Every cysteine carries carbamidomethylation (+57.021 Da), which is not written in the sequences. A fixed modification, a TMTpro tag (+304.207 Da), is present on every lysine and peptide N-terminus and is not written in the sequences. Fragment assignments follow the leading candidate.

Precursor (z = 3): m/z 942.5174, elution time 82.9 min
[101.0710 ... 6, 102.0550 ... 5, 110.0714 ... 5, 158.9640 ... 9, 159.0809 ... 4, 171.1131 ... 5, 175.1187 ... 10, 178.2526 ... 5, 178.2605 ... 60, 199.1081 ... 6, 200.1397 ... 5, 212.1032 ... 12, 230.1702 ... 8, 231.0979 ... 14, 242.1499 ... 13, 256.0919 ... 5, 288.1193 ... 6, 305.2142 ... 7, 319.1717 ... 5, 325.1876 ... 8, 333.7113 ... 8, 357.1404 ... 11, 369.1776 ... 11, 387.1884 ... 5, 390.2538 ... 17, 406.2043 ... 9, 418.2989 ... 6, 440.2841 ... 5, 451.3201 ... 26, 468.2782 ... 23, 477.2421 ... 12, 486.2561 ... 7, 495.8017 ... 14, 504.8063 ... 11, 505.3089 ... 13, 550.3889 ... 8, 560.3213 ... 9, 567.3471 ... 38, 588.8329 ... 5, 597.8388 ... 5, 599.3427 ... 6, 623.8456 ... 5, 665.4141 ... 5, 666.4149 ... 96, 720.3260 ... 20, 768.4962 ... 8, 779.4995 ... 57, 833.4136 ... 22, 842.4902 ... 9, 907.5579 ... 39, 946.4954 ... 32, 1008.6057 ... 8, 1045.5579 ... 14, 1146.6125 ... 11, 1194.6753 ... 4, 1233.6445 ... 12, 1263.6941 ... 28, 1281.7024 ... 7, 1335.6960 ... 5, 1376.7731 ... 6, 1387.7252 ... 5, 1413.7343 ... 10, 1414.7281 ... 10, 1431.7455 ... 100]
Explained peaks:
175.1187: y1
319.1717: y3
406.2043: y4
477.2421: y5
720.3260: y7
833.4136: y8
946.4954: y9
1045.5579: y10
1146.6125: y11
1233.6445: y12
1431.7455: y14
468.2782: b1
567.3471: b2
666.4149: b3
779.4995: b4
907.5579: b5
1008.6057: b6
1194.6753: b8
1281.7024: b9
1413.7343: y14-H2O
1414.7281: y14-NH3
1263.6941: b9-H2O
1376.7731: b10-H2O
440.2841: a1
171.1131: internal PT-CO
199.1081: internal PT
231.0979: internal TE
242.1499: internal LQ
288.1193: internal TEG
387.1884: internal EGSI
486.2561: internal PTSTV
599.3427: internal PTSTVI
101.0710: immonium Q
102.0550: immonium E
305.2142: tag ion
Possible peptides:
* YVVLQTEGSIPTSTVIINEASGSR, 99%
Modified residues: only the fixed ones
Formula: C117[13C]7H206N30[15N]2O42
Calculated mass: 2824.5143 Da
Error: +5.7 ppm
Share of listed intensity explained: 68%
Cleavages seen: 19 of 23
From protein: Ketohexokinase (Khk, E9Q1Q9)
Position in protein: 85-108
Precursor neutral mass: 2824.530 Da
Order not shown by the fragments: E7-G8, P11-T12, N18-E19, G22-S23

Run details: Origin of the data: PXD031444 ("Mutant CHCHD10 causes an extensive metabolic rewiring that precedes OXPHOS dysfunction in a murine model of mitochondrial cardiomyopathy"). The sample comes from Mus musculus. Experimental condition: material: heart. Digest: trypsin. Acquired on Orbitrap Fusion Lumos with HCD.